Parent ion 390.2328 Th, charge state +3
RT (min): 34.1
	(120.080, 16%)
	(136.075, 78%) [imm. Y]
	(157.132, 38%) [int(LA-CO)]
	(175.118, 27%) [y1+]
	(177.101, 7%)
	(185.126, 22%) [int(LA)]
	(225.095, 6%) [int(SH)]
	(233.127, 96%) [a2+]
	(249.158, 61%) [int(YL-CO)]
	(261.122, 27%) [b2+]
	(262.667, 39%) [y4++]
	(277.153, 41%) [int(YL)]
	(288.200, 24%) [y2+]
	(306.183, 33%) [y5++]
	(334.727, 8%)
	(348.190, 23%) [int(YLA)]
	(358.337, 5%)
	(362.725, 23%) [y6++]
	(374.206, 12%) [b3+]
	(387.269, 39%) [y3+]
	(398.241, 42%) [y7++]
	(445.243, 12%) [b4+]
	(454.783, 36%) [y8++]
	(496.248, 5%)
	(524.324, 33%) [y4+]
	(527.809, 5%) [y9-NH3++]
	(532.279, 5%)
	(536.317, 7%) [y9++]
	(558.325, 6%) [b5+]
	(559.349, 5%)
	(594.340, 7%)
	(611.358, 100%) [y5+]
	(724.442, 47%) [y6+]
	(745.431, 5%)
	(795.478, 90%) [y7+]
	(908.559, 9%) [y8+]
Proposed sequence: PYLAISHVLR
P(correct): 0.99
Elemental formula: C55H89N15O13; Intensity explained: 94%; Bonds covered: 9 of 9; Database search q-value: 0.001; Precursor neutral mass: 1167.677 Da

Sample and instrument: Digestion: trypsin. Fragmentation by HCD; spectra measured on Orbitrap Exploris 480.